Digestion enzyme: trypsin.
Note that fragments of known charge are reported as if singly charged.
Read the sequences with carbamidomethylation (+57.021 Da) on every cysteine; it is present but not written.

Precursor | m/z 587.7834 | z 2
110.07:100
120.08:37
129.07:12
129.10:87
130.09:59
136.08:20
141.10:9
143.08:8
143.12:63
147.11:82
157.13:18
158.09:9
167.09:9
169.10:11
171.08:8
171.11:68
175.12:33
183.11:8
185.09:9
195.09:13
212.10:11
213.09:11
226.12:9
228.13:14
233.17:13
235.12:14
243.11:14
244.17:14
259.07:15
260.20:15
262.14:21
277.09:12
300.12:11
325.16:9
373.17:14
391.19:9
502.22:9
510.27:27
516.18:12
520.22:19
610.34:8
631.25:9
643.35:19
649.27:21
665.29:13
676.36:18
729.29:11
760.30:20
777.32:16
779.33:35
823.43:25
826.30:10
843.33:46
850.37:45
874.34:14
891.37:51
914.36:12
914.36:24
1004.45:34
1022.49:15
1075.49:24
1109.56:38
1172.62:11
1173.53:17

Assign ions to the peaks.
mz,ion
129.10,y1-H2O
130.09,y1-NH3
143.12,a2
147.11,y1
171.11,b2
262.14,y2
373.17,y3-H2O
391.19,y3
502.22,y4-H2O
520.22,y4
631.25,y5-H2O
649.27,y5
760.30,y6-NH3
777.32,y6
874.34,y7-NH3
891.37,y7
1004.45,y8
1075.49,y9

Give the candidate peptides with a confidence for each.
VALNQEEEDK
ID confidence: 0.99

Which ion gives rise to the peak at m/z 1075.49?
Ion: y9. m/z: 1075.49. Corresponds to the last 9 residues (ALNQEEEDK), charge 1+.